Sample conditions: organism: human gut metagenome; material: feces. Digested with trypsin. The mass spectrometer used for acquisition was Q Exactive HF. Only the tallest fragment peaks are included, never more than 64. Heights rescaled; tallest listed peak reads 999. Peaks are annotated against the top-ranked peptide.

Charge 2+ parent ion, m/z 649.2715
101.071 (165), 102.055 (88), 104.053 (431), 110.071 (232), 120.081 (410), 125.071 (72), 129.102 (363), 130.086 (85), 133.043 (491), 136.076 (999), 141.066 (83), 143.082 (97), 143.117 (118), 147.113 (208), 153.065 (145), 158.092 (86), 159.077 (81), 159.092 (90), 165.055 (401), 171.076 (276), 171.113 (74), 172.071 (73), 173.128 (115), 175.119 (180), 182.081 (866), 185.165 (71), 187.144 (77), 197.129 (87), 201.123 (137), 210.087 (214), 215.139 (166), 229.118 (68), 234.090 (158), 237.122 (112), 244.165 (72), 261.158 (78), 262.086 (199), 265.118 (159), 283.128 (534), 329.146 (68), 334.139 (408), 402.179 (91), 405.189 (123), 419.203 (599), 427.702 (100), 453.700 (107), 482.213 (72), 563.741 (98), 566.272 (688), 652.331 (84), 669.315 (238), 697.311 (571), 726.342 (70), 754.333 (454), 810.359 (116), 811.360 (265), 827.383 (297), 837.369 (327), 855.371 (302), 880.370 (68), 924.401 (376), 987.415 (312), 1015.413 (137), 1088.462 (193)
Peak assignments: 104.05 -> imm M, 120.08 -> imm F, 133.04 -> imm C(cam), 136.08 -> imm Y, 141.07 -> internal GT-H2O, 159.08 -> internal GT, 182.08 -> y1, 234.09 -> internal TC[Carbamidomethyl]-CO, 262.09 -> internal TC[Carbamidomethyl], 265.12 -> y2-H2O, 283.13 -> y2, 402.18 -> b3-NH3, 419.20 -> b3, 566.27 -> b4, 669.32 -> a5, 697.31 -> b5, 726.34 -> a6, 754.33 -> b6, 837.37 -> b7-H2O, 987.42 -> a8, 1015.41 -> b8
Possible peptides:
* RFDFMGTC[Carbamidomethyl]TY [confident, 99%]
Chemical formula: C57H80N14O17S2
Theoretical neutral mass: 1296.5267 Da
Mass error: +1.3 ppm
Share of listed intensity explained: 54%
Bond coverage: 6 of 9
Cleavage: one end was not made by the enzyme
Order not fixed by the main ion series: R1-D3, T7-C8